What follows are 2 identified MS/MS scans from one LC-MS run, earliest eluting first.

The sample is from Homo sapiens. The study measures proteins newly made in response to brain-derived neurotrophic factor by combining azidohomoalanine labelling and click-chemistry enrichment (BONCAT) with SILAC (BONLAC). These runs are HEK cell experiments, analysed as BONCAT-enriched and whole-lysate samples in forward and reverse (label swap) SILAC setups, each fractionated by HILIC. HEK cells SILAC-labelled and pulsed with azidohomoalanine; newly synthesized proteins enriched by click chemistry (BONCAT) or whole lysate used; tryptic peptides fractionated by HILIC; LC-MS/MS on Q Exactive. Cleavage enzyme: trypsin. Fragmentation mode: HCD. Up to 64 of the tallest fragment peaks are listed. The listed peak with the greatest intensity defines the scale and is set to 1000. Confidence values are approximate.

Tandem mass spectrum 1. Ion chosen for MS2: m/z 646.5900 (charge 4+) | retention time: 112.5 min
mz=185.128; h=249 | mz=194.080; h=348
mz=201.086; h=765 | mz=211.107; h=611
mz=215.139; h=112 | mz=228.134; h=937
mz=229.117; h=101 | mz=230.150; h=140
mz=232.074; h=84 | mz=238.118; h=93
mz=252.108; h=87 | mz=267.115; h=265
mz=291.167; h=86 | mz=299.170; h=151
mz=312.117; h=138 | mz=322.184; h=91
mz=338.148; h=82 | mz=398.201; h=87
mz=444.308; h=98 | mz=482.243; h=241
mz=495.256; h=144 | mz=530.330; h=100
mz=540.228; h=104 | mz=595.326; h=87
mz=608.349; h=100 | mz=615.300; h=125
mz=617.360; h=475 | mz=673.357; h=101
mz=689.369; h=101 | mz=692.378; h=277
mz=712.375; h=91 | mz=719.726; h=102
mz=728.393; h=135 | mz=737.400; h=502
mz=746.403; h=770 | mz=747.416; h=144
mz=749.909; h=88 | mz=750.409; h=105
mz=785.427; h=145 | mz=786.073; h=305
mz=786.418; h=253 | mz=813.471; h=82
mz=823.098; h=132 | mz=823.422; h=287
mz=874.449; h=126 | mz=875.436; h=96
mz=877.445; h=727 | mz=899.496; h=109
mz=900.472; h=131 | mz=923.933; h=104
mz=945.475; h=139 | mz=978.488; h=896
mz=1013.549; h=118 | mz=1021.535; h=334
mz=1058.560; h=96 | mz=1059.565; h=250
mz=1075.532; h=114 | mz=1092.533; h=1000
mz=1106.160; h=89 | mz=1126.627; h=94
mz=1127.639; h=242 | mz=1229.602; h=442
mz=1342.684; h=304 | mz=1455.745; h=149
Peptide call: VQAELDETKIILHNTMESLLER picked at isotope +1
How sure: 90%
Other contenders: none found
Measured neutral mass: 2582.331 Da (M+1 peak)
Assignments:
201.09: internal AE
211.11: b2-NH3+
228.13: b2+
229.12: internal LD
230.15: internal TK
252.11: internal HN
299.17: b3+
530.33: y4+
615.30: y10++
617.36: y5+
728.39: y12++
737.40: b13-NH3++
746.40: y6+
877.45: y7+
899.50: y15++
978.49: y8+
1021.54: y17++
1092.53: y9+
1229.60: y10+
1342.68: y11+
1455.75: y12+

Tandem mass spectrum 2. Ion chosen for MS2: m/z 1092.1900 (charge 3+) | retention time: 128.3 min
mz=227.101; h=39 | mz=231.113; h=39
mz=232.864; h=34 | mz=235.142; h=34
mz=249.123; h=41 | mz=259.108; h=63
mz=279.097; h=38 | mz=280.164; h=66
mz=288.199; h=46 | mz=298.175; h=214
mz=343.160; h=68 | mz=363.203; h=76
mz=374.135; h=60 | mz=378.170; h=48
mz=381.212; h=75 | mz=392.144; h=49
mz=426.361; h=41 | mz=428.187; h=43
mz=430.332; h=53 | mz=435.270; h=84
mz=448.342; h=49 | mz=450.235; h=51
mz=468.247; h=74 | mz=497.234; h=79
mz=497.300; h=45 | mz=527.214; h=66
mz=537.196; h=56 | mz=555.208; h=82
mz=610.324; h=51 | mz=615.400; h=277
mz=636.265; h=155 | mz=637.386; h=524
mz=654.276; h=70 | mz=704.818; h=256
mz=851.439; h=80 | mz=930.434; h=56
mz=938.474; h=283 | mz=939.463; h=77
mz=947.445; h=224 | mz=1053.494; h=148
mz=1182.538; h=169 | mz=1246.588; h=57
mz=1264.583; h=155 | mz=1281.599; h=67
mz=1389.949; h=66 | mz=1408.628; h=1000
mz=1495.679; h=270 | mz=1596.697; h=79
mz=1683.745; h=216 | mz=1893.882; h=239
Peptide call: EFDYVINDLTAVPISTSPEEDSTWEFLR picked at isotope +1
How sure: 90%
Other contenders: none found
Measured neutral mass: 3273.548 Da (M+1 peak)
Assignments:
227.10: internal PE
249.12: a2+
259.11: b2-H2O+
279.10: internal DY
280.16: internal PIS-H2O
288.20: y2+
298.18: internal PIS
343.16: internal IND
374.14: b3-H2O+
392.14: b3+
435.27: y3+
527.21: a4+
537.20: b4-H2O+
555.21: b4+
636.27: b5-H2O+
654.28: b5+
704.82: y11++
851.44: y6+
938.47: y7+
947.45: y16++
1053.49: y8+
1182.54: y9+
1264.58: b11-NH3+
1281.60: b11+
1408.63: y11+
1495.68: y12+
1596.70: y13+
1683.75: y14+
1893.88: y16+